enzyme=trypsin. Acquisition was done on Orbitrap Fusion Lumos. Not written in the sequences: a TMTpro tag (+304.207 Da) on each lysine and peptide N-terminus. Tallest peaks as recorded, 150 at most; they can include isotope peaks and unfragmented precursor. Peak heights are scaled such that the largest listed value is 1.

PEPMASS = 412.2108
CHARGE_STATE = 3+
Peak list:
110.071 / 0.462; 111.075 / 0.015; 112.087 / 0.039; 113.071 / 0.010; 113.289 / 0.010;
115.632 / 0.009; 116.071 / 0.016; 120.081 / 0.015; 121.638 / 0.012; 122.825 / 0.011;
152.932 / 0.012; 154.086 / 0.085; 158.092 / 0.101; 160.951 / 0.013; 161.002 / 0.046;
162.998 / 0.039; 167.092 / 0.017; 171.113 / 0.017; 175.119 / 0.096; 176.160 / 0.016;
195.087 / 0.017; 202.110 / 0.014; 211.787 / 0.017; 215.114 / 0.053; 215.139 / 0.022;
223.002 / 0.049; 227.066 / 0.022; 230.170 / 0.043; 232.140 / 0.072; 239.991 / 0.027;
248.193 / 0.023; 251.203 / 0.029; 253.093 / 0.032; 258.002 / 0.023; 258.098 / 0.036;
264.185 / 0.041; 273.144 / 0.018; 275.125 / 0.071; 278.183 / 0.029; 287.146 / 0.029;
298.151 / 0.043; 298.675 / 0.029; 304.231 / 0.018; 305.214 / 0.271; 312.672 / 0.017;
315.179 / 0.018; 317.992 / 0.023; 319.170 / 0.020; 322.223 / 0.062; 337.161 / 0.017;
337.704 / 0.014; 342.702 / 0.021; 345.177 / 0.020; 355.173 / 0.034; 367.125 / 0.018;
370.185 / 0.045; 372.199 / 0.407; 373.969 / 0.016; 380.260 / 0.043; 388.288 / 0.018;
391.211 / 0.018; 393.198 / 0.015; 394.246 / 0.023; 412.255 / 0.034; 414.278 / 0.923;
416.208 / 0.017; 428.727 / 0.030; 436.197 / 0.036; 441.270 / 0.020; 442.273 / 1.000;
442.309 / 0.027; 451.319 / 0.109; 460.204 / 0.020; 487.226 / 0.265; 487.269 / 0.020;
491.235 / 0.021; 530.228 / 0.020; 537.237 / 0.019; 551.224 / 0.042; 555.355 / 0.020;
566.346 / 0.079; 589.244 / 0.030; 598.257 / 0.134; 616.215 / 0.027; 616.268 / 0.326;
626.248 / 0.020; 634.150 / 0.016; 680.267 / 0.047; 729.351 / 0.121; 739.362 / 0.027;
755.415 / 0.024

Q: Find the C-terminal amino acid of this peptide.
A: Arginine [R].

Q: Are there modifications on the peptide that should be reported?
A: Modified: yes (oxidation on M6).

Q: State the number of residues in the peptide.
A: Peptide length = 8 residues.

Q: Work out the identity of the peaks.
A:
ion	m/z
y1 +R	175.12
y2 +G	232.14
y4 +GM(+15.99)	436.20
y5 +D	551.22
y6 +E	680.27
b1 +H	442.27
b2 +I	555.36
b2++	278.18
b3++ +E	342.70
b5++ +DG	428.73
y1-NH3	158.09
y2-NH3	215.11
y3-CH4SO	315.18
y4-CH4SO	372.20
y5-CH4SO	487.23
y6-CH4SO	616.27
y7-CH4SO	729.35
b4-H2O++	391.21
a1	414.28
imm. H	110.07
imm. R-NH3	112.09
intact tag	305.21
imm. H 13C	111.08

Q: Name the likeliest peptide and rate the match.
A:
#1 HIEDGM(+15.99)GR (confidence 99%)

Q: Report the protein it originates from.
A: Mitofusin-1 (Mfn1, Q811U4), residues 448 to 455.

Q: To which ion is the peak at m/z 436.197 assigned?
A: The peak at m/z 436.197 is the ion y4, which here means the last 4 residues (GMGR), charge 1+.

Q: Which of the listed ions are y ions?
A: y1, y2, y4, y5 and y6.

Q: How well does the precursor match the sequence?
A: Referenced to the computed m/z of 412.2105, the error is +0.7 ppm.